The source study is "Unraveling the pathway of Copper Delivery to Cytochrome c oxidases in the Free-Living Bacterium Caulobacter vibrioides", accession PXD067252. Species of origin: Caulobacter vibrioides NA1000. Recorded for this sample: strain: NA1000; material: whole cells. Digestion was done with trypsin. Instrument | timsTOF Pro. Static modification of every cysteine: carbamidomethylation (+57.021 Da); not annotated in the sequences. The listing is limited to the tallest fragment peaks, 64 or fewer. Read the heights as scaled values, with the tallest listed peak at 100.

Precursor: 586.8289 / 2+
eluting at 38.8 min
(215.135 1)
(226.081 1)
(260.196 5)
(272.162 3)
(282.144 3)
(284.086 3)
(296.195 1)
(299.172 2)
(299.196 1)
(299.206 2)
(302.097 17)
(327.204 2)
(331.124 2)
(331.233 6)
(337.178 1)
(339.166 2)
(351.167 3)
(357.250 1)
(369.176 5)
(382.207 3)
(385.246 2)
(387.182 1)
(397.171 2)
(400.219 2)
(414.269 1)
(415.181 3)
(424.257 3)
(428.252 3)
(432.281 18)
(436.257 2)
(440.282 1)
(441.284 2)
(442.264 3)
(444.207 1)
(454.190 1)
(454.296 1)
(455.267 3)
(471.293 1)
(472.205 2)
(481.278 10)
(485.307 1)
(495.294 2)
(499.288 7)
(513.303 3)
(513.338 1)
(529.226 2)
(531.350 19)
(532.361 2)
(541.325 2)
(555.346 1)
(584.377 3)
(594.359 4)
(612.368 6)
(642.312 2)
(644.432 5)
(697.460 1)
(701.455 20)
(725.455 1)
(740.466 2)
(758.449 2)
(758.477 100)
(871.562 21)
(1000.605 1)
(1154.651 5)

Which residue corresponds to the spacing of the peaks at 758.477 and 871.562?
The gap comes to 113.085. The residue that fits is leucine or isoleucine (L/I), residue mass 113.084.

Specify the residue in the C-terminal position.
K = lysine.

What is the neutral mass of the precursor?
It is 1171.643 Da, since (m/z − 1.00728) × 2 gives that value.

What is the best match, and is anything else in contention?
1. GDELGGIVTALK (0.99)

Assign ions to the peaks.
y2	260.20
int(VTA)	272.16
b3-H2O	284.09
b3	302.10
int(GGIV)	327.20
y3	331.23
int(IVTA)	385.25
b4-H2O	397.17
y4-H2O	414.27
b4	415.18
y4	432.28
a5	444.21
b5-H2O	454.19
b5	472.21
y5-H2O	513.34
b6	529.23
y5	531.35
b7	642.31
y6	644.43
y7	701.46
y8-H2O	740.47
y8	758.48
y9	871.56
y10	1000.61